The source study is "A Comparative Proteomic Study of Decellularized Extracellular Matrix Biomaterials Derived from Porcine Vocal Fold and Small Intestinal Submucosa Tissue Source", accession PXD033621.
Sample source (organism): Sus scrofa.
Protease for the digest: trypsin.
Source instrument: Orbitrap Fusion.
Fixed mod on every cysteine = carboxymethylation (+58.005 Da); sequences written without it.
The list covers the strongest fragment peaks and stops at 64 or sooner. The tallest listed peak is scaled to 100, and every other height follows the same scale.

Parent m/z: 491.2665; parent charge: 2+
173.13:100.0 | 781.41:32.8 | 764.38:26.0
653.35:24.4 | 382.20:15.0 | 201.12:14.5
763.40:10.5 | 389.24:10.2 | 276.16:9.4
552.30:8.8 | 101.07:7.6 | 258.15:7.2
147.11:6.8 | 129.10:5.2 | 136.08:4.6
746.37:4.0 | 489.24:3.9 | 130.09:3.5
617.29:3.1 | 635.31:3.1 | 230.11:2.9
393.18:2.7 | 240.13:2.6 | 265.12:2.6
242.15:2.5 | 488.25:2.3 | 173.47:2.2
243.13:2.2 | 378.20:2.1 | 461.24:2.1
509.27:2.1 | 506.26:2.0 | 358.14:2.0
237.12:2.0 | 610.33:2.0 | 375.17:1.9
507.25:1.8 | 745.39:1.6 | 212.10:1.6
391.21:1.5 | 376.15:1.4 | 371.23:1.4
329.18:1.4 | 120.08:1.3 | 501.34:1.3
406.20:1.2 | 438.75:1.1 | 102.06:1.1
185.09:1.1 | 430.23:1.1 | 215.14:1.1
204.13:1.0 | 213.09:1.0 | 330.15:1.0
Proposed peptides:
1) SLQTYLEK | 0.99
Formula: C44H72N10O15
Calculated mass: 980.5179 Da
Bonds covered: 6 of 7
Fragment assignments: 173.13 (a2) | 781.41 (y6) | 764.38 (y6-NH3) | 653.35 (y5) | 382.20 (y6-H2O(2+)) | 201.12 (b2) | 763.40 (y6-H2O) | 389.24 (y3) | 276.16 (y2) | 552.30 (y4) | 101.07 (imm. Q) | 258.15 (y2-H2O) | 147.11 (y1) | 129.10 (y1-H2O) | 136.08 (imm. Y) | 130.09 (y1-NH3) | 230.11 (int. QT) | 393.18 (int. QTY) | 265.12 (int. TY) | 242.15 (int. LQ) | 243.13 (int. LE) | 378.20 (int. TYL) | 506.26 (int. LQTY) | 237.12 (int. TY-CO) | 375.17 (int. QTY-H2O) | 507.25 (int. TYLE) | 212.10 (int. QT-H2O) | 391.21 (y6(2+)) | 371.23 (y3-H2O) | 329.18 (b3) | 406.20 (int. YLE) | 438.75 (y7-H2O(2+)) | 102.06 (imm. E) | 430.23 (b4) | 215.14 (int. LE-CO)